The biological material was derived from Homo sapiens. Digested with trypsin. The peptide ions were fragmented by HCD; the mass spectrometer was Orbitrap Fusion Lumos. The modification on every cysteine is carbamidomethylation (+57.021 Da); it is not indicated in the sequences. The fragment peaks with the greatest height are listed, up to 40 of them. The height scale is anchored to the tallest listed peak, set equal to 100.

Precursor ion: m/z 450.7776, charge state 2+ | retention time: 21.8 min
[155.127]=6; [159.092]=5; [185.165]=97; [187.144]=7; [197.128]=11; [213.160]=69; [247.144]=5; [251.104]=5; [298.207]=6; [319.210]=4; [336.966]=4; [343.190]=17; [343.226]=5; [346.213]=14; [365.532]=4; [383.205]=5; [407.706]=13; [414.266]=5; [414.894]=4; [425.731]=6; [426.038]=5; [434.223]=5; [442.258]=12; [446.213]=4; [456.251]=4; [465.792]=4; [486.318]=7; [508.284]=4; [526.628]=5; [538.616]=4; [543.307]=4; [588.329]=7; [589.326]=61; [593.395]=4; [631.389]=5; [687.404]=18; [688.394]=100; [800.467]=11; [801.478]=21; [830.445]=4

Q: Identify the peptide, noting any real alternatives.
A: VLVFVMGK(+8) (confidence 99%)

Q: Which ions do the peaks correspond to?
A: y1 = 155.127, a2 = 185.165, b2 = 213.160, internal-VF = 247.144, y3 = 343.190, internal-VFV = 346.213, y4 = 442.258, y5 = 589.326, y6 = 688.394, y7 = 801.478

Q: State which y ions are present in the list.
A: y1, y3, y4, y5, y6 and y7.